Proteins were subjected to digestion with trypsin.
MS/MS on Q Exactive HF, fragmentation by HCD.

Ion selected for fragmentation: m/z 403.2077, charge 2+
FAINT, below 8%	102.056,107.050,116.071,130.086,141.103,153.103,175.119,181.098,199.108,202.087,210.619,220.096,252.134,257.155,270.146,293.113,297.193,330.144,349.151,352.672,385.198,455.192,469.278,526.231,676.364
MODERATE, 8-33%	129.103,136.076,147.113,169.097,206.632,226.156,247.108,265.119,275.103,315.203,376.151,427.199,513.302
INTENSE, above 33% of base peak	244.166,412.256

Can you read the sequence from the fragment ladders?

The precursor is at m/z 403.2077, its charge is 2+, and its neutral mass is 804.401 Da.

y series | from C-terminus | start H2O + H+ (19.018):
y1 147.113: +128.095 = K
y2 244.166: +97.053 = P
y3 315.203: +71.037 = A
y4 412.256: +97.053 = P
y5 513.302: +101.046 = T
y6 676.364: +163.062 = Y
Final y -> MH+: 129.04 = E

The matching peptide is EYTPAPK; 804.402 Da is its calculated mass.

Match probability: 0.99
Peaks accounted for: 102.056 = a1, 129.103 = y1-H2O, 130.086 = y1-NH3, 136.076 = immonium Y, 141.103 = internal-PA-CO, 147.113 = y1, 169.097 = internal-PA, 181.098 = internal-TP-H2O, 199.108 = internal-TP, 206.632 = y4^2, 226.156 = y2-H2O, 244.166 = y2, 252.134 = internal-TPA-H2O, 257.155 = y5^2, 265.119 = a2, 270.146 = internal-TPA, 275.103 = b2-H2O, 293.113 = b2, 297.193 = y3-H2O, 315.203 = y3, 376.151 = b3-H2O, 412.256 = y4, 513.302 = y5, 676.364 = y6